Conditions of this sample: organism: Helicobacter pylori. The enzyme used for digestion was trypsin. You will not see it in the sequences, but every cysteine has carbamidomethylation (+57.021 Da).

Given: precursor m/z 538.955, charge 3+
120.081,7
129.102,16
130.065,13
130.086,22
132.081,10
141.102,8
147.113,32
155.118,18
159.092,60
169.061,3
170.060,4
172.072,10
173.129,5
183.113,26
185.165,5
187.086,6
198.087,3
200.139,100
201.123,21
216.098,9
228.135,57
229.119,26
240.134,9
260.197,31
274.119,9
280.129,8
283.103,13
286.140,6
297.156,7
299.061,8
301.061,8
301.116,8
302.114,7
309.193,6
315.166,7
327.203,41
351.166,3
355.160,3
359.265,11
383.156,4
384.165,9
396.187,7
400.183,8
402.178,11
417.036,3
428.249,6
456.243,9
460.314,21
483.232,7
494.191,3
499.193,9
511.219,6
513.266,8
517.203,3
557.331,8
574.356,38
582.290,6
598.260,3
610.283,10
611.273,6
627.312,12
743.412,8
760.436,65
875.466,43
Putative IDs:
* NLVEGNLDWNTVLK (almost certain, 99%)
Modifications: none; Matched intensity: 83%; Precursor neutral mass: 1613.843 Da; Stretches of unproven order: N1-L2
Ions assigned: {"129.102": "y1-18", "130.086": "y1-17", "147.113": "y1", "159.092": "imm(W)", "172.072": "internal GN", "173.129": "internal TV-28", "183.113": "internal TV-18", "198.087": "internal NT-18", "200.139": "a2", "201.123": "internal TV", "216.098": "internal NT", "228.135": "b2", "229.119": "internal VE", "260.197": "y2", "274.119": "internal DW-28", "283.103": "internal EGN-18", "286.140": "internal VEG", "297.156": "internal NTV-18", "301.116": "internal EGN", "302.114": "internal DW", "309.193": "b3-18", "315.166": "internal NTV", "327.203": "b3", "359.265": "y3", "384.165": "internal WNT-18", "400.183": "internal VEGN", "402.178": "internal WNT", "428.249": "a4", "456.243": "b4", "460.314": "y4", "513.266": "b5", "517.203": "internal DWNT", "557.331": "y5-17", "574.356": "y5", "610.283": "b6-17", "627.312": "b6", "743.412": "y6-17", "760.436": "y6", "875.466": "y7"}